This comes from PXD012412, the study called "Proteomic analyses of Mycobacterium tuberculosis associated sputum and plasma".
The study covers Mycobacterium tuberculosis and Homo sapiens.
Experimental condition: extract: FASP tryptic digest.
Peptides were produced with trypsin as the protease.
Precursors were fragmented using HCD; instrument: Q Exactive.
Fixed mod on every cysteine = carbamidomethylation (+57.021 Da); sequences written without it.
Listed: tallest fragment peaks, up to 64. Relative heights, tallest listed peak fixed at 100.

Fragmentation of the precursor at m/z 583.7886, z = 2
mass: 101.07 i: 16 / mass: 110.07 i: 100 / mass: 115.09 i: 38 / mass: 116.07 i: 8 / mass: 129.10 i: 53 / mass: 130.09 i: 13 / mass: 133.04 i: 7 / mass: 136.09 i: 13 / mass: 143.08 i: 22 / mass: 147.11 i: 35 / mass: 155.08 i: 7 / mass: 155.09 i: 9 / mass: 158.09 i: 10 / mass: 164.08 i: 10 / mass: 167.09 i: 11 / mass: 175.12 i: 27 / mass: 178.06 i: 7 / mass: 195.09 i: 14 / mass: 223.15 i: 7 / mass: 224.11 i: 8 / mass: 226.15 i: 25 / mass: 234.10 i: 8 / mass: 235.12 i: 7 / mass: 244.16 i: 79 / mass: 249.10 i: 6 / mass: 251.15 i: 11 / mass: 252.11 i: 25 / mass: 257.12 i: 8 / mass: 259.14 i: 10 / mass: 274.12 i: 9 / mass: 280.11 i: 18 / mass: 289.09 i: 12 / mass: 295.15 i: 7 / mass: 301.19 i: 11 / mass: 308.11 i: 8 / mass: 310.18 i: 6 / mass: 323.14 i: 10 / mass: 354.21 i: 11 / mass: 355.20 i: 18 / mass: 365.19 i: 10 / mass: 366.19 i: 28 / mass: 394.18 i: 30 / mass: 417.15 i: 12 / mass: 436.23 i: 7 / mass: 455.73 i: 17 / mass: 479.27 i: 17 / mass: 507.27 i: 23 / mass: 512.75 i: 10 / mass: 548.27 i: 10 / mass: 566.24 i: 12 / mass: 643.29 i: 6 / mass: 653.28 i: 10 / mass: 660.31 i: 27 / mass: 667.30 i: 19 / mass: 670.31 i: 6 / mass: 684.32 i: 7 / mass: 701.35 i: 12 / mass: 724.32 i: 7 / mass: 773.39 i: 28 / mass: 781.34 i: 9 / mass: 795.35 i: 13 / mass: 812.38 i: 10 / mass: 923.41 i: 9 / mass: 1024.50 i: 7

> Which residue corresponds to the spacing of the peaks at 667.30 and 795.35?
Between the peaks lies a gap of 128.05, matching glutamine (Q), for which the residue mass is 128.06.

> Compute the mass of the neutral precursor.
Take the m/z, subtract 1.00728, multiply what remains by 2, and you get 1165.563 Da.

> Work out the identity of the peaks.
147.11 (y1), 244.16 (y2), 660.31 (y5), 773.39 (y6), 455.73 (y7^2), 1024.50 (y9), 512.75 (y9^2), 548.27 (y10^2), 143.08 (b2), 257.12 (b4), 394.18 (b5), 507.27 (b6), 667.30 (b7), 795.35 (b8), 923.41 (b9), 129.10 (y1-18), 130.09 (y1-17), 226.15 (y2-18), 354.21 (y3-18), 355.20 (y3-17), 643.29 (y5-17), 115.09 (a2), 366.19 (a5), 479.27 (a6), 167.09 (int GH-28), 195.09 (int GH), 223.15 (int HL-28), 251.15 (int HL), 252.11 (int GGH), 274.12 (int LC), 289.09 (int CQ), 323.14 (int AGGH), 365.19 (int GGHL), 417.15 (int CQQ), 101.07 (Imm-Q), 110.07 (Imm-H), 133.04 (Imm-C(cam))

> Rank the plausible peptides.
AAGGHLCQQPK, probability 99%

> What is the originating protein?
Mucin-5B (MUC5B, Q9HC84, Homo sapiens), residues 1535 to 1545.

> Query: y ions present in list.
y1, y2, y5, y6, y7, y9 and y10.